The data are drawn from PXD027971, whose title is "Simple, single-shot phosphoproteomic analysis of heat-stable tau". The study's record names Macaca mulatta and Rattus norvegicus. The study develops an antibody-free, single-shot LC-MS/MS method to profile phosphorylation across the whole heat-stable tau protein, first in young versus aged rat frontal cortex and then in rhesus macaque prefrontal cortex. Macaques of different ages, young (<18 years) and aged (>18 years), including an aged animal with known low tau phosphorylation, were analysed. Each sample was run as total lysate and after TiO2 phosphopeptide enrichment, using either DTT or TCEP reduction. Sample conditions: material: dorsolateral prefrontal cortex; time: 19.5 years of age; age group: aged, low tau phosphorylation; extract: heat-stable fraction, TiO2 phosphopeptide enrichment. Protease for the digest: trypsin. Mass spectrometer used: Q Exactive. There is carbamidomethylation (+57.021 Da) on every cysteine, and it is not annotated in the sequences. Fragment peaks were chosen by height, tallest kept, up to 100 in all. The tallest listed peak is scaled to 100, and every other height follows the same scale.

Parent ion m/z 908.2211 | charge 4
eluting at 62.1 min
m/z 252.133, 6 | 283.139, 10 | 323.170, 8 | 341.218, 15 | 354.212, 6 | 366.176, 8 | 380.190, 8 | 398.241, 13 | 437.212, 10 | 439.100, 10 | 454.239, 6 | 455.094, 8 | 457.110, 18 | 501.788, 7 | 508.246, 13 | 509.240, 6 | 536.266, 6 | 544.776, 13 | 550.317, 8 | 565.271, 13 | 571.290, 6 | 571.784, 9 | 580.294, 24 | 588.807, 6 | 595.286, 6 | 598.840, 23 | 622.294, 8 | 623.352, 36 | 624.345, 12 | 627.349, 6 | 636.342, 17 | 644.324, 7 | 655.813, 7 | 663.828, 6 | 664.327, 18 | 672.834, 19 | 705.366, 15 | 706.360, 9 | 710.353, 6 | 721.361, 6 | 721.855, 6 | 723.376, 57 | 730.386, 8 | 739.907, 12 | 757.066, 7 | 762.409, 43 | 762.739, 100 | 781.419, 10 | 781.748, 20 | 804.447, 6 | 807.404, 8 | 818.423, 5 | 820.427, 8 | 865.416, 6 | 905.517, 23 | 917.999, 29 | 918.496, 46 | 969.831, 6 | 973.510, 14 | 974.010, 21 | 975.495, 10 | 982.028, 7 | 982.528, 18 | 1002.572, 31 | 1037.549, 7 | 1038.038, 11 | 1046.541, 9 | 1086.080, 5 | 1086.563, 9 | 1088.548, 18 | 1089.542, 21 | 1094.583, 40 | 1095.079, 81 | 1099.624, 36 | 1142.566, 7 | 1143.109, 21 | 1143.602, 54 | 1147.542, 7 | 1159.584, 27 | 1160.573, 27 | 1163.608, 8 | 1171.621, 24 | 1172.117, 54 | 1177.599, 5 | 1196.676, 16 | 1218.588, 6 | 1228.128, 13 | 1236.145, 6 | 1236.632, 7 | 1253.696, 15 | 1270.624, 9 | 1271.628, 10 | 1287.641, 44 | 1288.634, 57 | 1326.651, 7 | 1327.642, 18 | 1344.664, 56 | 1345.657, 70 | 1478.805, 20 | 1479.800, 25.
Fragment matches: 341.22 = y3, 398.24 = y4, 623.35 = y6, 905.52 = y9, 1002.57 = y10, 501.79 = y10++, 1099.62 = y11, 550.32 = y11++, 1196.68 = y12, 598.84 = y12++, 1253.70 = y13, 627.35 = y13++, 1478.81 = y15, 739.91 = y15++, 918.00 = y19++, 982.03 = y20++, 1094.58 = y22++, 1143.11 = y23++, 762.41 = y23+++, 1171.62 = y24++, 781.42 = y24+++, 354.21 = b3, 636.34 = b6, 723.38 = b7, 820.43 = b8, 1088.55 = b11, 544.78 = b11++, 1159.58 = b12, 580.29 = b12++, 1287.64 = b13, 644.32 = b13++, 1344.66 = b14, 672.83 = b14++, 721.36 = b15++, 973.51 = y20-NH3++, 1037.55 = y21-NH3++, 705.37 = b7-H2O, 536.27 = b11-NH3++, 1142.57 = b12-NH3, 571.29 = b12-H2O++, 571.78 = b12-NH3++, 1270.62 = b13-NH3, 1326.65 = b14-H2O, 1327.64 = b14-NH3, 663.83 = b14-H2O++, 664.33 = b14-NH3++, 252.13 = internal PPG, 283.14 = internal PQG, 323.17 = internal PPQ, 366.18 = internal PPGN, 380.19 = internal PQGP, 437.21 = internal PPGNA, 565.27 = internal PPGNAQ, 595.29 = internal PQGPQS, 762.74 = y23+++ 13C, 781.75 = y24+++ 13C, 918.50 = y19++ 13C, 974.01 = y20-NH3++ 13C, 982.53 = y20++ 13C, 1089.54 = b11 13C, 1095.08 = y22++ 13C, 1143.60 = y23++ 13C, 1172.12 = y24++ 13C, 1271.63 = b13-NH3 13C, 1288.63 = b13 13C, 1345.66 = b14 13C, 1479.80 = y15 13C
Proposed peptide: KPQGPQSPPGNAQGPPQQGGNKPQGPPPPGKPQGPPK picked at isotope +1
Probability correct: 0.40
Also possible: KPQGPQSPPGNAQGPPQ[+0.9840]QGGNKPQGPPPPGKPQGPPK (0.20); KPQGPQSPPGNAQGPPQQ[+0.9840]GGNKPQGPPPPGKPQGPPK (0.15); KPQGPQSPPGNAQGPPQQGGN[+0.9840]KPQGPPPPGKPQGPPK (0.10)
From protein: Uncharacterized protein (LOC695018, A0A5F8A3D5); Protein positions: 46-82; Protein's organism: Macaca mulatta